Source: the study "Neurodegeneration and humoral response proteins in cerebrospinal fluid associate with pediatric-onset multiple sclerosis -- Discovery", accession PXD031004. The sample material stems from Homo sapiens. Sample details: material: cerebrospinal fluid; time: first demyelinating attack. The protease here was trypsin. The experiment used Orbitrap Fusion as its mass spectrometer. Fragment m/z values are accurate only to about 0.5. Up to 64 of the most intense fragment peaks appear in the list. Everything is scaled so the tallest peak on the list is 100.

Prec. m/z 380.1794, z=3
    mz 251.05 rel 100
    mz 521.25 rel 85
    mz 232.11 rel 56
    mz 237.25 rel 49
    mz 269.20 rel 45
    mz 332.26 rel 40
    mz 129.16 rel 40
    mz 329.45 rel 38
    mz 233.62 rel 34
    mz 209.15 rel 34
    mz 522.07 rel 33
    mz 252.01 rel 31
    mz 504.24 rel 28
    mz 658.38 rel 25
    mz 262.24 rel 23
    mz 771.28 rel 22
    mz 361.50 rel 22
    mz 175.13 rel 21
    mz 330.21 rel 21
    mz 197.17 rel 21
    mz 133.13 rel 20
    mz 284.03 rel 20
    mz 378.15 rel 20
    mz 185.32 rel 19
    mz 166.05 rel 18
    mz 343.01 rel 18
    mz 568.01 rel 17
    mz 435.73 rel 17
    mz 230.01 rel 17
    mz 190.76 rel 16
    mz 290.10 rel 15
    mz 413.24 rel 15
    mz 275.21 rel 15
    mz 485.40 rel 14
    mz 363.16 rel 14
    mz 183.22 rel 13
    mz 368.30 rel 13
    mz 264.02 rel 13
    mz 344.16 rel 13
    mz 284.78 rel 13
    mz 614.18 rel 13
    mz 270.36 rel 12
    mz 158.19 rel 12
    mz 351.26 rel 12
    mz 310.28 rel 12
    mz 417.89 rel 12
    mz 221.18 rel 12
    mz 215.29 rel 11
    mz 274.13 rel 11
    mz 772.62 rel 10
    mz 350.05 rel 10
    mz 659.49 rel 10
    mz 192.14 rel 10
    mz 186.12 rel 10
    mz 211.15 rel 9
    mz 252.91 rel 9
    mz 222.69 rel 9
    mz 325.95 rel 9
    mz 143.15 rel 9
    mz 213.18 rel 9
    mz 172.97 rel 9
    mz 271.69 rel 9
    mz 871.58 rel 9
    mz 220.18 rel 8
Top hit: MHVLHC(cam)Q(deam)GR
Confidence in the match: secure, 99%
Elemental formula: C46H75N17O13S2
Theoretical neutral mass: 1137.5172 Da
Mass error: -0.7 ppm
Share of listed intensity explained: 37%
Protein match: Complement component C7 (C7, P10643)
Observed mass: 1137.516 Da
Stretches of unproven order: M1-H2, C6-Q7
Identified fragments:
175.13,y1
232.11,y2
251.05,b2-H2O
269.20,b2
329.45,y5++
368.30,b3
435.73,y7++
504.24,y8++ or y4-NH3
521.25,y4
522.07,y4 isotope
658.38,y5
659.49,y5 isotope
771.28,y6